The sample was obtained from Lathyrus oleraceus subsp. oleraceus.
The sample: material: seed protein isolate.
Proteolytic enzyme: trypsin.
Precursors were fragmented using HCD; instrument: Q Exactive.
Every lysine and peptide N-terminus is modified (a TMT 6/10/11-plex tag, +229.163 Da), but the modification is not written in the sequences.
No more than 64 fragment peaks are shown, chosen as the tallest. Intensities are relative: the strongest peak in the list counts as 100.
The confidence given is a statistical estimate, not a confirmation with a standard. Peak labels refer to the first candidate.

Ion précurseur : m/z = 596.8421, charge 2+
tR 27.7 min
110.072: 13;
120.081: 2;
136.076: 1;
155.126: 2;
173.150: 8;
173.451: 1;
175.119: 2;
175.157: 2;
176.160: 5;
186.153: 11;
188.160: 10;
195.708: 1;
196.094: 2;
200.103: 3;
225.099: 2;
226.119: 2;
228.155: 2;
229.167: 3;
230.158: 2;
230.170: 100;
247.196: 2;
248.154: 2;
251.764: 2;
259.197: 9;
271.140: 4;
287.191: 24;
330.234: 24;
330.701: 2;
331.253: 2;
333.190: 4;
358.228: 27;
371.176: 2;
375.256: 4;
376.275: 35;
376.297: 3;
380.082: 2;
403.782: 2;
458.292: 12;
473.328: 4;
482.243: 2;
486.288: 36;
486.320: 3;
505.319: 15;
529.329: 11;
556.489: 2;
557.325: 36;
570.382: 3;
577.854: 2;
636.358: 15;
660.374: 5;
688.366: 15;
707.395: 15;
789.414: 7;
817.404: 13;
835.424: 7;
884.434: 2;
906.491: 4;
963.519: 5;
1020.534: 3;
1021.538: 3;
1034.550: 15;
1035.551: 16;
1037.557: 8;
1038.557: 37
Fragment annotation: [(376.275, "y1 +K"), (505.319, "y2 +E"), (636.358, "y3 +M"), (707.395, "y4 +A"), (906.491, "y6 +AQ"), (287.191, "b1 +G"), (358.228, "b2 +A"), (486.288, "b3 +Q"), (557.325, "b4 +A"), (688.366, "b5 +M"), (817.404, "b6 +E"), (259.197, "a1"), (330.234, "a2"), (458.292, "a3"), (529.329, "a4"), (660.374, "a5"), (789.414, "a6"), (200.103, "int AQ"), (271.140, "int AQA"), (230.170, "tag ion")]
Candidate sequences: {"GAQAMEK": "near certain"}
PTMs: only the fixed ones
Chemical formula: C45[13C]8H91N11[15N]2O15S
Monoisotopic mass: 1191.6687 Da
Explained intensity: 66%
Backbone bonds with an ion: 6 of 6
Protein match: Seed biotin-containing protein SBP65 (KIW84_057599, A0A9D4X1H4)
Protein positions: 211-217
Precursor neutral mass: 1191.670 Da